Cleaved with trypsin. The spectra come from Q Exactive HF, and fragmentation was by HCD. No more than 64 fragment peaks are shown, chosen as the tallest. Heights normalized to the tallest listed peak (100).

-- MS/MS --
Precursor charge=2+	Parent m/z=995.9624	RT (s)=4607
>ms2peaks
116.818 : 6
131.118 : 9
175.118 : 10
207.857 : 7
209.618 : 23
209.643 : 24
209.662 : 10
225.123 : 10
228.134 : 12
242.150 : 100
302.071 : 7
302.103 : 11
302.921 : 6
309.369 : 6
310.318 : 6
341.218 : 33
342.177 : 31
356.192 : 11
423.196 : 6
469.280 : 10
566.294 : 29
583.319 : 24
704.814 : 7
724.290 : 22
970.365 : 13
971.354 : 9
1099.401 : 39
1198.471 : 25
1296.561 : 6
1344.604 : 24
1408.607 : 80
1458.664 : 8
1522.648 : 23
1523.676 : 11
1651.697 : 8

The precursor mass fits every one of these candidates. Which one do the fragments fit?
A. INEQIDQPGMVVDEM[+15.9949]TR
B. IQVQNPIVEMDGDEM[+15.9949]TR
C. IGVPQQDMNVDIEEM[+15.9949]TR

Answer: B

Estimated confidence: firm, 99%
Explained peaks: 175.12: y1 | 225.12: b2-NH3 | 228.13: internal QV | 242.15: b2 | 341.22: b3 | 342.18: internal VQN | 356.19: internal QVQ | 423.20: y3 | 469.28: b4 | 566.29: b5-NH3 | 583.32: b5 | 704.81: y12^2+ | 724.29: y6 | 970.37: y8 | 1099.40: y9 | 1198.47: y10 | 1344.60: y12-CH4SO | 1408.61: y12 | 1522.65: y13